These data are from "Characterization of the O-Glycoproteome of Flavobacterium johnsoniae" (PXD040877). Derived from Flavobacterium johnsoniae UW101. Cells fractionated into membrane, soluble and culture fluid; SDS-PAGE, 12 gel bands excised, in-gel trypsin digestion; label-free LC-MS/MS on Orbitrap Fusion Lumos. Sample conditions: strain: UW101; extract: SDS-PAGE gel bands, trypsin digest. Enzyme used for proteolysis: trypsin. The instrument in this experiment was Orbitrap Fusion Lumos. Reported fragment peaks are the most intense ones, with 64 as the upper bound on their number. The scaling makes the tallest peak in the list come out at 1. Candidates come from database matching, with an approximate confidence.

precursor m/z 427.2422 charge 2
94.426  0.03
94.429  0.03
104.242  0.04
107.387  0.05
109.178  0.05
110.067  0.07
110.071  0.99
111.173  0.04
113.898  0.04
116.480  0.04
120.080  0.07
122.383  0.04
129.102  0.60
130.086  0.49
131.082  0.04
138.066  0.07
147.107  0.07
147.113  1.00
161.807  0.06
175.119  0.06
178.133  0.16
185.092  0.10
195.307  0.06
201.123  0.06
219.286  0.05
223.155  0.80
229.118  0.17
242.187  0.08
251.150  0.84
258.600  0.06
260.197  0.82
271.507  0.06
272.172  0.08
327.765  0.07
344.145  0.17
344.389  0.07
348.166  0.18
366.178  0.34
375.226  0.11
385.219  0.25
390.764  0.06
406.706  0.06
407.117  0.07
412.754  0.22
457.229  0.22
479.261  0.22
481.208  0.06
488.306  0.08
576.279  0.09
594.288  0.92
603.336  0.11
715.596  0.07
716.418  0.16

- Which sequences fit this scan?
  #1 HLDLDIK (almost certain, 99%)

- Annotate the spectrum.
  110.071,H immonium
129.102,y1-H2O
130.086,y1-NH3
147.113,y1
201.123,int LD-CO
223.155,a2
229.118,int LD
242.187,y2-H2O
251.150,b2
260.197,y2
344.145,int DLD
348.166,b3-H2O
366.178,b3
375.226,y3
457.229,int LDLD
479.261,b4
488.306,y4
576.279,b5-H2O
594.288,b5
603.336,y5
716.418,y6

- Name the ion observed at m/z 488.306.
  Peak at m/z 488.306, assigned y4: the last 4 residues (LDIK), charge 1+.